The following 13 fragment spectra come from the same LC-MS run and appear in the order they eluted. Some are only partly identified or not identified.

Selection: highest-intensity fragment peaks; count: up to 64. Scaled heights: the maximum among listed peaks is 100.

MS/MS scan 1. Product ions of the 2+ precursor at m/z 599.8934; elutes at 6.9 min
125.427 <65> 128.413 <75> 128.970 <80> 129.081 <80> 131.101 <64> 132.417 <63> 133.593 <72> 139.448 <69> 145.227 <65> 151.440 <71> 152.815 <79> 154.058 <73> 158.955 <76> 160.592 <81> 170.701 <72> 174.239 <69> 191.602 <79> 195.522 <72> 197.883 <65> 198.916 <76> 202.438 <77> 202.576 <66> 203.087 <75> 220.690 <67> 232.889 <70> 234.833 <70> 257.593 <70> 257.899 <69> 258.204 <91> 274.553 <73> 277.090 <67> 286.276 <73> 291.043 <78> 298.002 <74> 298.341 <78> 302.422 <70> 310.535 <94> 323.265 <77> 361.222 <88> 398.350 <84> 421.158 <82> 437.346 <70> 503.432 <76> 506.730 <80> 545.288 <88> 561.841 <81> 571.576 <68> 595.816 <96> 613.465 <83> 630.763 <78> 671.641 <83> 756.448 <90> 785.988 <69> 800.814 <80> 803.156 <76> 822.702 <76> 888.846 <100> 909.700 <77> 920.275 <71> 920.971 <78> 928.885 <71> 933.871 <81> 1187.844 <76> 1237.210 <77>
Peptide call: not identified

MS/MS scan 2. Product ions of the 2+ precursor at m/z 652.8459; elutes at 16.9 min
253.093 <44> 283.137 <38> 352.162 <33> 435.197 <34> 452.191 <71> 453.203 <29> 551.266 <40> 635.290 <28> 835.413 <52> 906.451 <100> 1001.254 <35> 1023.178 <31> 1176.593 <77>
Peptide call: KGNVATEISTER
How sure: 0.90
Bond coverage: 3 of 11; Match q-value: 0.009
Peak assignments:
283.137,b3-NH3
835.413,y7
906.451,y8
1176.593,y11

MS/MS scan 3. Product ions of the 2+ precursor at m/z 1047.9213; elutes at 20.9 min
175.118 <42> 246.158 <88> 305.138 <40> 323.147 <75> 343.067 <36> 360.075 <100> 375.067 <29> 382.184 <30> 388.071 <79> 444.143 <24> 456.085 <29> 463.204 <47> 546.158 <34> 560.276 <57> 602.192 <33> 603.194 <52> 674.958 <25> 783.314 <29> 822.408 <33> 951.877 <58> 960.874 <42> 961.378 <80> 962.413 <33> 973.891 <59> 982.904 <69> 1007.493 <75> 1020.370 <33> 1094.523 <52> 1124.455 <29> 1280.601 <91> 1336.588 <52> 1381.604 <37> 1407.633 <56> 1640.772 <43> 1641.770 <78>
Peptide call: not identified

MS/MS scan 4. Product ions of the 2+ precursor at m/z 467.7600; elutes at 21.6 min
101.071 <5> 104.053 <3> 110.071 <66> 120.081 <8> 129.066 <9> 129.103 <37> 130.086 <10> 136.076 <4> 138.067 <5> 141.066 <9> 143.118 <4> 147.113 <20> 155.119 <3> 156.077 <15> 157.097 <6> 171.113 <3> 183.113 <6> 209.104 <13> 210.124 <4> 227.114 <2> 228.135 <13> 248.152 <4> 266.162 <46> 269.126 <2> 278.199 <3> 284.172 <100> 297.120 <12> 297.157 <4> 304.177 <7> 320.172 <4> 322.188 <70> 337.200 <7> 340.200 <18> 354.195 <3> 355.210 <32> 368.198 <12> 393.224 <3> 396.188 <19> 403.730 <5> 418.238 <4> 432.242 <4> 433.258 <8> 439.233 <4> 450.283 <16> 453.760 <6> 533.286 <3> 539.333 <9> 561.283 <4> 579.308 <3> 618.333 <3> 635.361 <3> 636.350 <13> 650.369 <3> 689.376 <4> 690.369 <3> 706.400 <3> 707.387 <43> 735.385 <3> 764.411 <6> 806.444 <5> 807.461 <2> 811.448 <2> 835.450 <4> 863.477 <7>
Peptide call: not identified

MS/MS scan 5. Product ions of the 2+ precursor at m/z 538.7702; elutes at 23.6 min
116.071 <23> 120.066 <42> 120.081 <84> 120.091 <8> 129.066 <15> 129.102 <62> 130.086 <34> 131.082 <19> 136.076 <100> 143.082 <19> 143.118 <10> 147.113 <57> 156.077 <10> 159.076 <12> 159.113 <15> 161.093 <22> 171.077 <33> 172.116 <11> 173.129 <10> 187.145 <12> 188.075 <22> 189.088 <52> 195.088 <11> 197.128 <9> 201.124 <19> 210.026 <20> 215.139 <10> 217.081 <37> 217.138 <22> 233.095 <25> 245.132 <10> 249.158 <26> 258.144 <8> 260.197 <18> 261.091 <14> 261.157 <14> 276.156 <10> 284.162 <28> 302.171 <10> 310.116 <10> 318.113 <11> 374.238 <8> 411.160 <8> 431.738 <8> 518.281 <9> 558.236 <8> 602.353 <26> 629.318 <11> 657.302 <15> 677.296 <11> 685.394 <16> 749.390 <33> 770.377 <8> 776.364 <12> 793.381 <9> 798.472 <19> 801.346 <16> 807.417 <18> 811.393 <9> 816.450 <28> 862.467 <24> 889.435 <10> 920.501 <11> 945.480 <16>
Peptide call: MEGIQLEEK
How sure: 0.90
Bond coverage: 5 of 8; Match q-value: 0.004
Peak assignments:
129.102,y1-H2O
130.086,y1-NH3
147.113,y1
233.095,a2
258.144,y2-H2O
261.091,b2
276.156,y2
318.113,b3
518.281,y4
629.318,y5-NH3
816.450,y7

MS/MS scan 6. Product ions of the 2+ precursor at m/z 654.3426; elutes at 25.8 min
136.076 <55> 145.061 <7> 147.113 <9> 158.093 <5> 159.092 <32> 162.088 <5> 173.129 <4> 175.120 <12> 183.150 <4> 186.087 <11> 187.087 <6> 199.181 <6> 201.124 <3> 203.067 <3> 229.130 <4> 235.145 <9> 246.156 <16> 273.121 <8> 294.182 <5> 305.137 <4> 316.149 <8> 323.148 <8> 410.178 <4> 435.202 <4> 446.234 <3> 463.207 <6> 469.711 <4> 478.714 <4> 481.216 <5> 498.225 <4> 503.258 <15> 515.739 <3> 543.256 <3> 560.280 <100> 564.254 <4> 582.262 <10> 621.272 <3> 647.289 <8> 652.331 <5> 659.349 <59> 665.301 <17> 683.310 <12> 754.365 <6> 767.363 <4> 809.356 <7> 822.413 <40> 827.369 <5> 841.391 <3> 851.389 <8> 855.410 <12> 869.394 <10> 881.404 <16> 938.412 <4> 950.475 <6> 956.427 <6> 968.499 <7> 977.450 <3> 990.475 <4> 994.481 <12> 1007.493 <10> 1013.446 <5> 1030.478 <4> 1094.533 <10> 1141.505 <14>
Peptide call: EPILTSEEYVK
How sure: 0.50
Peak assignments:
136.076,Imm-Y
147.113,y1
754.365,y6
855.410,y7
950.475,y8-H2O
968.499,y8
Probably mixed in: NAHSATTWSGQYVGGAEAR (3+, m/z 654.97): y1 175.120, b2 186.087, y2 246.156, b3 323.148, b4 410.178, y4 446.234, b5 481.216, y5 503.258, y6 560.280, b6 582.262, y7 659.349, b7 683.310, y8 822.413, b8 869.394, b9 956.427, y10 1007.493, b10 1013.446, b11 1141.505

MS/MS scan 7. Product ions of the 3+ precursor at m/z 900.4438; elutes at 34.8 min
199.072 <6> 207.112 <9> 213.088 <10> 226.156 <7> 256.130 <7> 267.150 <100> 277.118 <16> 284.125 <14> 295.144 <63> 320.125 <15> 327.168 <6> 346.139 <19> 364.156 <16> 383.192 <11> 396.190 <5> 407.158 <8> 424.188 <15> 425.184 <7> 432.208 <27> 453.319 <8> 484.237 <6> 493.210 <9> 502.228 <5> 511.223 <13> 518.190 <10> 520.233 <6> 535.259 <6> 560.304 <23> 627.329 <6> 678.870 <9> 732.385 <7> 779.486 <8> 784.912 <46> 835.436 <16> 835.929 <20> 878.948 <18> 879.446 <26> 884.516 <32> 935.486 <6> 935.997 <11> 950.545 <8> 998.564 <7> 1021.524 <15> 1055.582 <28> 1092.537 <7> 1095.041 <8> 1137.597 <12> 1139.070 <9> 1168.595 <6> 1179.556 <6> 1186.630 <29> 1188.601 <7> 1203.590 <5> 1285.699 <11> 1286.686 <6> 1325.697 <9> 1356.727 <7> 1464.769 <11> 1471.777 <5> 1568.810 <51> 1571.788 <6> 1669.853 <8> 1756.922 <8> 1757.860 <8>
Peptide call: no reliable match

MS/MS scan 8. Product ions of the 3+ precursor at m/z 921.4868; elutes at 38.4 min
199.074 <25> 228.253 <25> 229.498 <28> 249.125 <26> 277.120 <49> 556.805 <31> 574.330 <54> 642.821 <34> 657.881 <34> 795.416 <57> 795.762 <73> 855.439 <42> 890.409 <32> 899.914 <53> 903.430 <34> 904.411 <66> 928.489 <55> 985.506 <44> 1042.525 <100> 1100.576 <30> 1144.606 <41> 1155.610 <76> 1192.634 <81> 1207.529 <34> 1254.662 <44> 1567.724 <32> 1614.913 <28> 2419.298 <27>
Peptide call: no reliable match

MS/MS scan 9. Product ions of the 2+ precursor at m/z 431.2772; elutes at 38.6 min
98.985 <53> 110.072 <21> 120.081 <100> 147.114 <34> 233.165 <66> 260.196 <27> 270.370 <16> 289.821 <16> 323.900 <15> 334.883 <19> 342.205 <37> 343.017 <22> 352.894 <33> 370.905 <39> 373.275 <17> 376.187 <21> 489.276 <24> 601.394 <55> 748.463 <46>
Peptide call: IFDLILK
How sure: 0.45
Close rivals: LFDLLIK - 0.45
Peak assignments, taking the likeliest candidate:
120.081,Imm-F
147.114,y1
233.165,a2
260.196,y2
342.205,internal DLI
373.275,y3
376.187,b3
489.276,b4
601.394,y5
748.463,y6

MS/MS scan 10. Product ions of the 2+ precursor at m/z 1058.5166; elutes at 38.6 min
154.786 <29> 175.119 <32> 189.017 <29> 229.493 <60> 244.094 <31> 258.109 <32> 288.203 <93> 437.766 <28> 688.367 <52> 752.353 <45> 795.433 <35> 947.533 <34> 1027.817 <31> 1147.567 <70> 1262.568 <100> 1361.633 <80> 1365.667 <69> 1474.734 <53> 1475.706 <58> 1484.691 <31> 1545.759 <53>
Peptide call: not identified

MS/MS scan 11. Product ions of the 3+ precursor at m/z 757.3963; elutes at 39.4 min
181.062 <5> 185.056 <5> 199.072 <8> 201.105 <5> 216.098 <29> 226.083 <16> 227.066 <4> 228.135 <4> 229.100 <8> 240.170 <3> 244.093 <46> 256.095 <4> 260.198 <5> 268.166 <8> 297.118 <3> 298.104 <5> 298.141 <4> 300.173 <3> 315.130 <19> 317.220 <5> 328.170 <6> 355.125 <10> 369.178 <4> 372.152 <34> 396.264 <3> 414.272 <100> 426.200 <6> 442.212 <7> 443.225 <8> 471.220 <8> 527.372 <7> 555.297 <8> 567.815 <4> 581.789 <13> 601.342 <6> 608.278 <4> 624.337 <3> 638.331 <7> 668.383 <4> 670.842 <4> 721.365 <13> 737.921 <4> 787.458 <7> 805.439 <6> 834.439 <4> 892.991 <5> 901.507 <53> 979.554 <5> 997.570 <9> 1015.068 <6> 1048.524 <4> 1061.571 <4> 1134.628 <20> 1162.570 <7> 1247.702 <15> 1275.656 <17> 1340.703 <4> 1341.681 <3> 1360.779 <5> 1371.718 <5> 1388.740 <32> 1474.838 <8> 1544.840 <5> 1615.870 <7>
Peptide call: none found
A peptide near this m/z would explain some peaks: NEAGVPMVNLLHNENIIPGIK (3+, m/z 758.08): b2 244.093, y2 260.198, b3 315.130, y3 317.220, b4 372.152, y4 414.272, b5 471.220, y9 997.570, y10 1134.628, b12 1275.656, y13 1474.838

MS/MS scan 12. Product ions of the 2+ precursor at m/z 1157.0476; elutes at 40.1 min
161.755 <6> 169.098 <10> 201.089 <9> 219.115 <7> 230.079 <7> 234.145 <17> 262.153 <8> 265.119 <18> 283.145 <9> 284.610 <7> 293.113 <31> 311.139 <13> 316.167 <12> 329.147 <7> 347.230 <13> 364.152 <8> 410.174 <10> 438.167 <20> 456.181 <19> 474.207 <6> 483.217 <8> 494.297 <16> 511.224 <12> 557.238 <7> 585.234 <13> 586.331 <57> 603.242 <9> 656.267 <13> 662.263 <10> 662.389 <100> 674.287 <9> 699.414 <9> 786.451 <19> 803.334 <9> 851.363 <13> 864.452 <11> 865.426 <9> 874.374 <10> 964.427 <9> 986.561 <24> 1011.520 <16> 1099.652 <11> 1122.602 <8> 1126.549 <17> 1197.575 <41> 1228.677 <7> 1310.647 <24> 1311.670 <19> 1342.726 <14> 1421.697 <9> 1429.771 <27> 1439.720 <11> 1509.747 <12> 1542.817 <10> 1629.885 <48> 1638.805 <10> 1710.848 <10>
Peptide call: unknown
A peptide near this m/z would explain some peaks: DINDNISLSNEISLSLPINSR (2+, m/z 1157.60): y2 262.153, y5 586.331, y6 699.414, y7 786.451, y9 986.561, y10 1099.652, y12 1342.726, y13 1429.771, y15 1629.885

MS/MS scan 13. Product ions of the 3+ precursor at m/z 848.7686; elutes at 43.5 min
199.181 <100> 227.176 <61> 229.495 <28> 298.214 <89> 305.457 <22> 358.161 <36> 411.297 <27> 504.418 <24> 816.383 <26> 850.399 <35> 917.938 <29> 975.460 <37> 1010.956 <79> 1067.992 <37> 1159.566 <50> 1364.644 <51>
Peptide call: unknown

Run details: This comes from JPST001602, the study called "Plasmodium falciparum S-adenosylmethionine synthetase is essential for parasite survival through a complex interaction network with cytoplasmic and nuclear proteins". Sample details: organism: Plasmodium falciparum; strain: NF54; extract: streptavidin pull-down of biotinylated proteins; method: nanoLC-MS/MS Orbitrap Exploris 480 DDA positive mode. Digested with trypsin. Spectra were acquired by HCD fragmentation.